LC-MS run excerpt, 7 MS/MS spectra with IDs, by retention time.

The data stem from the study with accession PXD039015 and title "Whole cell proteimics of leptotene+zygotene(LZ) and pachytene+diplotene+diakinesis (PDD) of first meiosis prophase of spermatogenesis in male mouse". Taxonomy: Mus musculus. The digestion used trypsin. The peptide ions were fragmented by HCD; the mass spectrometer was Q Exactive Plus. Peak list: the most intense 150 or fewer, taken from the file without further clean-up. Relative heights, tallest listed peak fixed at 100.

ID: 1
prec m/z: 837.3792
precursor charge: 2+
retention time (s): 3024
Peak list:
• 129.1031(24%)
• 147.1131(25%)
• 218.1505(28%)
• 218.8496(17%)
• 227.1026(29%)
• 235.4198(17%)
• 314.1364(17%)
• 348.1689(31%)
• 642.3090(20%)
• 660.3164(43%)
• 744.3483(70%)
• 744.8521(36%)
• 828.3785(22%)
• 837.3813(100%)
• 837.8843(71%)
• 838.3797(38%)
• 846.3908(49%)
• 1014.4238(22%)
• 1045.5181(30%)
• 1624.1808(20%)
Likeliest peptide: GEPESEAKGEPESEAK - very likely, 90%
Species: Mus musculus | Precursor neutral mass: 1672.744 Da
Peak assignments: y1+ +K (147.11), y2+ +A (218.15), y6+ (660.32), y8+ +GE (846.39), y10+ +AK (1045.52), y14++ (744.35), b8+ (828.38), b10+ +GE (1014.42), y1-H2O+ (129.10), y6-H2O+ (642.31), precursor++ (837.38), internal EP (227.10), internal PES (314.14), y14++ 13C (744.85), precursor++ 13C (837.88), precursor++ 13C2 (838.38)

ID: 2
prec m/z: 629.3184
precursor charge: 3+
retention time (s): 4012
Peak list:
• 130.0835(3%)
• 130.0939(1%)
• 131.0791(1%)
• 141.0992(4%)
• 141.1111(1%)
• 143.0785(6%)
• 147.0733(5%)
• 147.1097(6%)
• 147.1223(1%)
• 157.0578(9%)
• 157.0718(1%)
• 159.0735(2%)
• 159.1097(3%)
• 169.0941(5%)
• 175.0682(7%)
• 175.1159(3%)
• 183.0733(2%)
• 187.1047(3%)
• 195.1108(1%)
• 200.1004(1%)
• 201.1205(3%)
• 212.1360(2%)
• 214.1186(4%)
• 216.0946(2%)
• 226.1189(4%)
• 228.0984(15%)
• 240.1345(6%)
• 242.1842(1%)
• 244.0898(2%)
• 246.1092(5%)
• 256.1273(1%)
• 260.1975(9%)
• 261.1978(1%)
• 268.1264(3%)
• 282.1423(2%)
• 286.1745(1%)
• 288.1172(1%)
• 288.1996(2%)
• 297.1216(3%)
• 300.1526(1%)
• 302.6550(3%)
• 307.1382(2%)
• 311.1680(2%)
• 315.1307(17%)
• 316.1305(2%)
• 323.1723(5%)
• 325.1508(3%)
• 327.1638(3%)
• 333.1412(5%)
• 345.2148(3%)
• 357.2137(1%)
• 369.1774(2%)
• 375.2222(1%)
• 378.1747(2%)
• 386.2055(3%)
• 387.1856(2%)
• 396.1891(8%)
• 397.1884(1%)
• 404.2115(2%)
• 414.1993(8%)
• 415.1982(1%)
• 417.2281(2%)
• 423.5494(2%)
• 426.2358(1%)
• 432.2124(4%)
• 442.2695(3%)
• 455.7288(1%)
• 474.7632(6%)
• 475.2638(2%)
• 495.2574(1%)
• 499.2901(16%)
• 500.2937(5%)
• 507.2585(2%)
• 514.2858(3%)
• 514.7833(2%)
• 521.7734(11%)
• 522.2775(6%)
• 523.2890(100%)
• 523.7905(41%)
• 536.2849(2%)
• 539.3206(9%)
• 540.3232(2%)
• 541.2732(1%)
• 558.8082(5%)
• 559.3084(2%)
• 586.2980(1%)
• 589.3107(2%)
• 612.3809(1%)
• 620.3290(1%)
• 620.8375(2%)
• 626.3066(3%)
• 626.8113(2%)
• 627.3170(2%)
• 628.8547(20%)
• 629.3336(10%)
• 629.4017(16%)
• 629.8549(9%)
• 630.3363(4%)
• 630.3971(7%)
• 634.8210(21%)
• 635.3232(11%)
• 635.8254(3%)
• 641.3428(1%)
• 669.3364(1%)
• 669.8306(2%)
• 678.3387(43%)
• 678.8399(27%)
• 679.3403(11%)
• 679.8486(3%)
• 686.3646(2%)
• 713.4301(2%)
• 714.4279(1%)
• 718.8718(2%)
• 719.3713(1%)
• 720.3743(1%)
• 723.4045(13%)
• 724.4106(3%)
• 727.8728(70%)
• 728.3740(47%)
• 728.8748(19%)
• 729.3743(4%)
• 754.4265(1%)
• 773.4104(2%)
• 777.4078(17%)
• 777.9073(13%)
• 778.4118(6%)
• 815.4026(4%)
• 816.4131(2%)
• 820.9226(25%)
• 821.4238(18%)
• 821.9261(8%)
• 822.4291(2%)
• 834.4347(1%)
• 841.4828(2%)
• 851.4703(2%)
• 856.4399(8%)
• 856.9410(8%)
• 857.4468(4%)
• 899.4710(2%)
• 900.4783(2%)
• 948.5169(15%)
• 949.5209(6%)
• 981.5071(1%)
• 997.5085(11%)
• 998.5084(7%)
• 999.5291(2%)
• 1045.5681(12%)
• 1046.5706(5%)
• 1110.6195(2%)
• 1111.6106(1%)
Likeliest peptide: SSASVVSPEARPEAQSAGR - near certain, 99%
Species: Mus musculus | Precursor neutral mass: 1884.933 Da
Peak assignments: y1+ +R (175.12), y6+ (589.31), y8+ +PE (815.40), y10++ +AR (521.77), y11++ +E (586.30), y12++ +P (634.82), y13++ +S (678.34), y14++ +V (727.87), y15++ +V (777.41), y16++ +S (820.92), y17++ +A (856.44), b3+ +SSA (246.11), b4+ +S (333.14), b5+ +V (432.21), y12-NH3++ (626.31), y13-H2O++ (669.34), y13-NH3++ (669.83), y14-H2O++ (718.87), b3-H2O+ (228.10), b4-H2O+ (315.13), b5-H2O+ (414.20), internal SVV (286.17), internal ASVV (357.21), y10++ 13C (522.28), y12-NH3++ 13C (626.81), y12-NH3++ 13C2 (627.32), y12++ 13C (635.32), y12++ 13C2 (635.83), y13++ 13C (678.84), y13++ 13C2 (679.34), y14-H2O++ 13C (719.37), y14++ 13C (728.37), y14++ 13C2 (728.87), y14++ 13C3 (729.37), y15++ 13C (777.91), y15++ 13C2 (778.41), y8+ 13C (816.41), y16++ 13C (821.42), y16++ 13C2 (821.93), y16++ 13C3 (822.43), y17++ 13C (856.94), y17++ 13C2 (857.45)
Apparently also in the isolation window: AAAPPQPSPPPTK (2+, m/z 629.85): b3+ (214.12), y3+ (345.21), y4+ (442.27), b6+ (536.28), y5+ (539.32), b8+ (720.37), y7+ (723.40), y8+ (851.47), y9+ (948.52), y10+ (1045.57)

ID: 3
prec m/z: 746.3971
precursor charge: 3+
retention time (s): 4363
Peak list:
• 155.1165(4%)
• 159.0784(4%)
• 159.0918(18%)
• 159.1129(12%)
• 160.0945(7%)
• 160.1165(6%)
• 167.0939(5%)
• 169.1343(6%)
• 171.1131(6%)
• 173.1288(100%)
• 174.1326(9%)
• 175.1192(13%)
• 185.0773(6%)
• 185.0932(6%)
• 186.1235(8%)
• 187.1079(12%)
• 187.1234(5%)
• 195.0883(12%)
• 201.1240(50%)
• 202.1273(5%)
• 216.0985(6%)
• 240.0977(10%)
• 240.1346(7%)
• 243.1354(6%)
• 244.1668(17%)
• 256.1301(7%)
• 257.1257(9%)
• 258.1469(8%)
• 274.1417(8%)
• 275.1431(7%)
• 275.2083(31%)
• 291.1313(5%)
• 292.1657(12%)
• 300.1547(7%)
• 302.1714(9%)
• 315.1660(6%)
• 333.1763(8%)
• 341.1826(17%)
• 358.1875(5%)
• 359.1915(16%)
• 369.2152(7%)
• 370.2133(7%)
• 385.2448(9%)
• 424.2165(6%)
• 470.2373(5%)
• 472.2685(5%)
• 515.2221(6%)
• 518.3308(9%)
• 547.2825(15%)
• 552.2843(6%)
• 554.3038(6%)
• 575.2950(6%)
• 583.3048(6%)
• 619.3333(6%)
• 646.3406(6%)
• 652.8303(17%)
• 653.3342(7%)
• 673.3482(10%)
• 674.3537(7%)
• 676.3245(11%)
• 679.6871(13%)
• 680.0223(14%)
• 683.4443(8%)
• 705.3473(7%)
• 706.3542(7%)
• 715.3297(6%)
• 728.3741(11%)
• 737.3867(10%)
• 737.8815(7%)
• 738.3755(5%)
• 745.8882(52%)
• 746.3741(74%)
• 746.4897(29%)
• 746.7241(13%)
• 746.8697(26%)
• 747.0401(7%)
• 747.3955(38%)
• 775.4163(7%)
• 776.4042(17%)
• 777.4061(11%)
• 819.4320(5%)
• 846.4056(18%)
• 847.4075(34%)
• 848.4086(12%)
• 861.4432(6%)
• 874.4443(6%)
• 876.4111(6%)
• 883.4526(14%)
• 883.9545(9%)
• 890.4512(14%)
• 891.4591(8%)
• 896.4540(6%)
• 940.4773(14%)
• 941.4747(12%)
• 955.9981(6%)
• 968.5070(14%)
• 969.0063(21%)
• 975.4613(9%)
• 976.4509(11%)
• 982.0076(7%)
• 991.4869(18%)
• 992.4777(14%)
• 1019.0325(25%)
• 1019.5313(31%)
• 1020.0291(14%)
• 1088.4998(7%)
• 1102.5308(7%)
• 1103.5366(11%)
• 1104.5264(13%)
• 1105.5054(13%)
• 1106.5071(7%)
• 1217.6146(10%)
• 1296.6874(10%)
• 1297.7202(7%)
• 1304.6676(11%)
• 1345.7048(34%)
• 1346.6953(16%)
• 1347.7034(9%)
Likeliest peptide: SLTGIEYKPVSATGAEDKDKK - near certain, 99%
Species: Mus musculus | Precursor neutral mass: 2236.169 Da
Peak assignments: y2+ +KK (275.21), y4+ +KD (518.33), y8+ (890.45), y9+ +T (991.49), y11++ +SA (575.30), y13+ +PV (1345.70), y13++ (673.35), y14++ +K (737.39), y16++ +EY (883.45), y18++ +GI (968.51), y19++ +T (1019.03), y19+++ (679.69), b2+ +SL (201.12), b3+ +T (302.17), b4+ +G (359.19), b5+ +I (472.27), y3-NH3++ (187.11), y16-H2O++ (874.44), b4-H2O+ (341.18), b6-H2O+ (583.30), a2+ (173.13), internal VSA-H2O (240.13), internal VSA (258.15), internal GIE (300.15), internal LTGI (385.24), a2+ 13C (174.13), b2+ 13C (202.13), y19+++ 13C (680.02), y16++ 13C (883.95), y8+ 13C (891.46), y18++ 13C (969.01), y19++ 13C (1019.53), y19++ 13C2 (1020.03)

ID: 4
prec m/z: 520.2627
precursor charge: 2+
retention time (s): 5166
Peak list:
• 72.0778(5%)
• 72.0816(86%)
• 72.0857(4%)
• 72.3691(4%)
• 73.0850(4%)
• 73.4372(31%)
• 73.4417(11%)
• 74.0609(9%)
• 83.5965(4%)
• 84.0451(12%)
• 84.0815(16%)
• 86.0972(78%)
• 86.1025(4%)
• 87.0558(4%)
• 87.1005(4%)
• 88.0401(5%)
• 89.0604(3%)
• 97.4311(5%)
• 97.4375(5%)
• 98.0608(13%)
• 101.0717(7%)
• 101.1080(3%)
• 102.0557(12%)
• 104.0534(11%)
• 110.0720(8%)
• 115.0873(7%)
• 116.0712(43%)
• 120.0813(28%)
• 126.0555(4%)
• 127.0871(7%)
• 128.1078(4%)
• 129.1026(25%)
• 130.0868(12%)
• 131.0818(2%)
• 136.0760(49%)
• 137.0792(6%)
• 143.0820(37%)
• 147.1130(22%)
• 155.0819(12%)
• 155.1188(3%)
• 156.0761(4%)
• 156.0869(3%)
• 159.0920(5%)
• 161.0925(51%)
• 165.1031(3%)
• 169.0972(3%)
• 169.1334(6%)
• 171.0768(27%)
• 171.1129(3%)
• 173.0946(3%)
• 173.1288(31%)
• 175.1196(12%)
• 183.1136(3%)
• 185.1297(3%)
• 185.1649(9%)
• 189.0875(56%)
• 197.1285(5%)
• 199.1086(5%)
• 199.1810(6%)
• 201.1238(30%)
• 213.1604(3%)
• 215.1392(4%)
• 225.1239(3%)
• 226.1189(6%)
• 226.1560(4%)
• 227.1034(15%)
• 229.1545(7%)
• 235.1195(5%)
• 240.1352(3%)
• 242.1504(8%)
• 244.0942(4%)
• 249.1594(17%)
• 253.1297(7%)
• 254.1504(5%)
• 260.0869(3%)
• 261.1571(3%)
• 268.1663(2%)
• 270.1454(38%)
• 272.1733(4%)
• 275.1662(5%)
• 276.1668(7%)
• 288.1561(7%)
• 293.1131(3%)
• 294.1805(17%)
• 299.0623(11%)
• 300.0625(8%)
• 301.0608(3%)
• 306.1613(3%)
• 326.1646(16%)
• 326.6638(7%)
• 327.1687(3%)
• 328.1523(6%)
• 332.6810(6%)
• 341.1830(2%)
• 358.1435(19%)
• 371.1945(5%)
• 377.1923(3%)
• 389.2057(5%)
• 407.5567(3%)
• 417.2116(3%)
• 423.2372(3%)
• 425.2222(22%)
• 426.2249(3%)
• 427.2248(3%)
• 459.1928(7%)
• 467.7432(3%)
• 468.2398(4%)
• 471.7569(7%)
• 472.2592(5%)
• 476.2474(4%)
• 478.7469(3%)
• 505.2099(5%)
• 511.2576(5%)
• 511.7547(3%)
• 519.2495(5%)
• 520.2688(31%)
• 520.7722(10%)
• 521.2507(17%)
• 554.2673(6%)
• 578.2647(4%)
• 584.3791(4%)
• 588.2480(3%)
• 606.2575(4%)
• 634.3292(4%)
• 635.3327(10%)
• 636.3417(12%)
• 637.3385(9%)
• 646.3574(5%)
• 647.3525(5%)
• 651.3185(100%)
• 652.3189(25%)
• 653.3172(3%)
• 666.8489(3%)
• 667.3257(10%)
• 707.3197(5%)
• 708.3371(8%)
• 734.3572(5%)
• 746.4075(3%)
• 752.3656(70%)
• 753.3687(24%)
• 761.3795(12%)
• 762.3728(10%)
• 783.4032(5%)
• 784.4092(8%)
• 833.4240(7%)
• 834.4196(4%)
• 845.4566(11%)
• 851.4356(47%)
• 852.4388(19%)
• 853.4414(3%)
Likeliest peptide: STVTPEMFK - near certain, 99%
Species: Mus musculus | Precursor neutral mass: 1038.511 Da
Peak assignments: y1+ +K (147.11), y2+ +F (294.18), y3+ +M (425.22), y4+ +E (554.27), y5+ +P (651.32), y5++ (326.16), y6+ +T (752.37), y7+ +V (851.44), b2+ +ST (189.09), b3+ +V (288.16), b4+ +T (389.21), y1-H2O+ (129.10), y1-NH3+ (130.09), y6-H2O+ (734.36), y7-H2O+ (833.42), y7-H2O++ (417.21), y8-H2O++ (467.74), b2-H2O+ (171.08), b3-H2O+ (270.15), b4-H2O+ (371.19), a2+ (161.09), precursor-H2O++ (511.26), internal TP-CO (171.11), internal TV-CO (173.13), internal TV-H2O (183.11), internal TP (199.11), internal TV (201.12), internal PE (227.10), internal TPE (328.15), internal PEM (358.14), internal TPEM (459.19), internal PEMF (505.21), V immonium (72.08), T immonium (74.06), E-H2O immonium (84.05), K-NH3 immonium (84.08), K immonium (101.11), E immonium (102.06), M immonium (104.05), F immonium (120.08), V immonium 13C (73.09), y5++ 13C (326.66), y5++ 13C2 (327.17), y3+ 13C (426.22), precursor-H2O++ 13C (511.75), y5+ 13C (652.32), y5+ 13C2 (653.32), y6+ 13C (753.37), y7+ 13C (852.44), y7+ 13C2 (853.44)

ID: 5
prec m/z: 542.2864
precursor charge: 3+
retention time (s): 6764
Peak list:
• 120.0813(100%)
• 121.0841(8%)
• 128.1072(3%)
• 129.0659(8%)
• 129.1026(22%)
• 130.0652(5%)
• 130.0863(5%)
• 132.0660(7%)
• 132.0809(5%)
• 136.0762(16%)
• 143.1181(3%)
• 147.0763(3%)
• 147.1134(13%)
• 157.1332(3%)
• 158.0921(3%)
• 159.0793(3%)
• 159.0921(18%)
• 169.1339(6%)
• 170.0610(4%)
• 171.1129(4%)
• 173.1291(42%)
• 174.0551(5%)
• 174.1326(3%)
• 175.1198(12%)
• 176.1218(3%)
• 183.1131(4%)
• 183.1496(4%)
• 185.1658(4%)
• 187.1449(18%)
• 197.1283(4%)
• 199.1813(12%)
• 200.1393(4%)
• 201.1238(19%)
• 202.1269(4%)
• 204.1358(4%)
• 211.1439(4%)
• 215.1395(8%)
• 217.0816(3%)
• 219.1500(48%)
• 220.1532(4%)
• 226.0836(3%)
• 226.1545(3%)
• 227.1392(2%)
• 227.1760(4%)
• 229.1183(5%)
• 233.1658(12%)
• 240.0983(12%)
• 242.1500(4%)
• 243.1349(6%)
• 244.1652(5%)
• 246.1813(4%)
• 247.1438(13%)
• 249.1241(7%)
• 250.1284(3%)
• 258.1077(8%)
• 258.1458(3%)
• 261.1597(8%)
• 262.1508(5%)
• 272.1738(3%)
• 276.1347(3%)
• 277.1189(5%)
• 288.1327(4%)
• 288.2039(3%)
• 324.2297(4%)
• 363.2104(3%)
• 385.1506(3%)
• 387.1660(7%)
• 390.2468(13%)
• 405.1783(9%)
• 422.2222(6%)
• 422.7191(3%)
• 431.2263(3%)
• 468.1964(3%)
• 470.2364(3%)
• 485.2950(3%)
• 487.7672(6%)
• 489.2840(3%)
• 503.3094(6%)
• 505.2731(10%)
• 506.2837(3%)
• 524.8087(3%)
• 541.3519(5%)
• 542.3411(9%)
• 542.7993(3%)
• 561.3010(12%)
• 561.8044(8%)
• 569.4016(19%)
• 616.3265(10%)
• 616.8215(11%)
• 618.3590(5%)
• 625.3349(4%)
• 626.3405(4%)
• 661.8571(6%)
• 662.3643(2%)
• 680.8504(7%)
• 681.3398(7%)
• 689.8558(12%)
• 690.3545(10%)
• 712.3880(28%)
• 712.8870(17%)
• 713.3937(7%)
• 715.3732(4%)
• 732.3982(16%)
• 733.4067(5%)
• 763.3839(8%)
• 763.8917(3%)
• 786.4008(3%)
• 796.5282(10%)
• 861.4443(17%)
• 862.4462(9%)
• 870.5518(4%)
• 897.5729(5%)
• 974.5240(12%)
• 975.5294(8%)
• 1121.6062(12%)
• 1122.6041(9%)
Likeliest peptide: VFEQFLENLDKSR - near certain, 99%
Species: Mus musculus | Precursor neutral mass: 1623.837 Da
Peak assignments: y1+ +R (175.12), y2+ +S (262.15), y3+ +K (390.25), y4+ +D (505.27), y5+ +L (618.36), y6+ +N (732.40), y7+ +E (861.44), y7++ (431.23), y8+ +L (974.52), y8++ (487.77), y9+ +F (1121.61), y9++ (561.30), y10++ +Q (625.33), y11++ +E (689.86), y12++ +F (763.38), b2+ +VF (247.14), y1-NH3+ (158.09), y6-NH3+ (715.37), y7-H2O++ (422.22), y10-H2O++ (616.33), y10-NH3++ (616.82), y11-H2O++ (680.85), y11-NH3++ (681.34), a2+ (219.15), internal LD-CO (201.12), internal LE-CO (215.14), internal LD (229.12), internal FL-CO (233.17), internal EQ-H2O (240.10), internal LE (243.13), internal FE-CO (249.12), internal EQ (258.11), internal FL (261.16), internal QF (276.13), internal FE (277.12), internal FEQ-H2O (387.17), internal FEQ (405.18), F immonium (120.08), F immonium 13C (121.08), y1+ 13C (176.12), internal LD-CO 13C (202.13), a2+ 13C (220.15), internal FE-CO 13C (250.13), y9++ 13C (561.80), y11++ 13C (690.35), y6+ 13C (733.41), y12++ 13C (763.89), y7+ 13C (862.45), y8+ 13C (975.53), y9+ 13C (1122.60)

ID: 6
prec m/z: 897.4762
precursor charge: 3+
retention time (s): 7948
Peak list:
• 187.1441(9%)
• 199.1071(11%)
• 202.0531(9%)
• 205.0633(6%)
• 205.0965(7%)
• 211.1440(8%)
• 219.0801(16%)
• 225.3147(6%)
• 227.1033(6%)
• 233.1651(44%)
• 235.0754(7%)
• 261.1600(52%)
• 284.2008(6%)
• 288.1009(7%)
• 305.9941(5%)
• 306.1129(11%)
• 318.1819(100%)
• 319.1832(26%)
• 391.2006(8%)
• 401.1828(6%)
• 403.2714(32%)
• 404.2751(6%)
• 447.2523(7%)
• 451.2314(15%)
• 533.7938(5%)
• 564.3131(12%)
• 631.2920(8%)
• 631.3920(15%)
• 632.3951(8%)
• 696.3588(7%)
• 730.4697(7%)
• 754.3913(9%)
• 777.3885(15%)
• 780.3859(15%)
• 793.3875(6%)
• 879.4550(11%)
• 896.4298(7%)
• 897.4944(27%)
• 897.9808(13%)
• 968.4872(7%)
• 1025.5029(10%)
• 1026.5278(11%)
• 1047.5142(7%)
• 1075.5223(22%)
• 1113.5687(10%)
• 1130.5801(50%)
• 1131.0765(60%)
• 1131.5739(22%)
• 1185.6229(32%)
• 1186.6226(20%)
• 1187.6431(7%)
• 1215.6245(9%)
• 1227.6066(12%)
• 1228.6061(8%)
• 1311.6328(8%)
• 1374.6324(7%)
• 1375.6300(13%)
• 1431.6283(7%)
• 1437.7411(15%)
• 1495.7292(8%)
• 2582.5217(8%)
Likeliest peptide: IFGIPLDELQQGGHPDNEVPFIVR - very likely, 90%
Species: Mus musculus | Precursor neutral mass: 2689.407 Da
Peak assignments: y5+ (631.39), y6+ +V (730.47), y10+ (1185.62), y18++ (1025.50), y20++ +PL (1130.58), y22++ +GI (1215.62), b2+ +IF (261.16), b3+ +G (318.18), a2+ (233.17), internal FG (205.10), internal IP (211.14), internal PLDELQ (696.36), b3+ 13C (319.18), y5+ 13C (632.40), y20++ 13C (1131.08), y20++ 13C2 (1131.57), y10+ 13C (1186.62)
Apparently also in the isolation window: AM[Oxidation]SIM[Oxidation]NSFVTDIFER (2+, m/z 896.92): b2+ (219.08), b3+ (306.11), y3+ (451.23), y4+ (564.31), y6+ (780.39), y7+ (879.46), y8+ (1026.53), y10+ (1227.61), y11+ (1374.63)

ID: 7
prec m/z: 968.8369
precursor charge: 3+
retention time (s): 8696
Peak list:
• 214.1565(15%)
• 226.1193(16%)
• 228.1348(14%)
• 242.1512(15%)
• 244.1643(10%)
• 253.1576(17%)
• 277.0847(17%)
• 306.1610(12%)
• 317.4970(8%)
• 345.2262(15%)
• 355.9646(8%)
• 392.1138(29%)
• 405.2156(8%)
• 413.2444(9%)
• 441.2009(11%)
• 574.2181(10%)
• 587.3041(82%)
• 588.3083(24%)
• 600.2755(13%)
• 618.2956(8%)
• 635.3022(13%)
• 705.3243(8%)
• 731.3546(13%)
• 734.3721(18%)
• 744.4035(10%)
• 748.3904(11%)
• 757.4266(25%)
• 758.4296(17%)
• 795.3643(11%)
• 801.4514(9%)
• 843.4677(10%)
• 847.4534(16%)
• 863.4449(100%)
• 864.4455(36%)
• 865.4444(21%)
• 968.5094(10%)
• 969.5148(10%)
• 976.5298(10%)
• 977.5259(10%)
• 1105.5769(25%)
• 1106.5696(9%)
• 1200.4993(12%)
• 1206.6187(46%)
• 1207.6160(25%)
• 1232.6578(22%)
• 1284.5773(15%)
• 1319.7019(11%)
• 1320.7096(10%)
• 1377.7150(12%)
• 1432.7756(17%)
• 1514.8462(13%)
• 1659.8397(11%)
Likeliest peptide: QLYTELIQEQGPQGLTELPAFIEMR - very likely, 90%
Species: Mus musculus | Precursor neutral mass: 2903.489 Da
Peak assignments: y2+ +MR (306.16), y7+ (863.44), y8+ +L (976.53), y9+ +E (1105.58), y10+ +T (1206.62), y11+ +L (1319.70), b2+ +QL (242.15), b3+ +Y (405.22), b5+ +TE (635.30), b6+ +L (748.39), b6-NH3+ (731.35), b7-H2O+ (843.47), a2+ (214.16), y7+ 13C (864.45), y7+ 13C2 (865.44), y8+ 13C (977.53), y10+ 13C (1207.62), y11+ 13C (1320.71)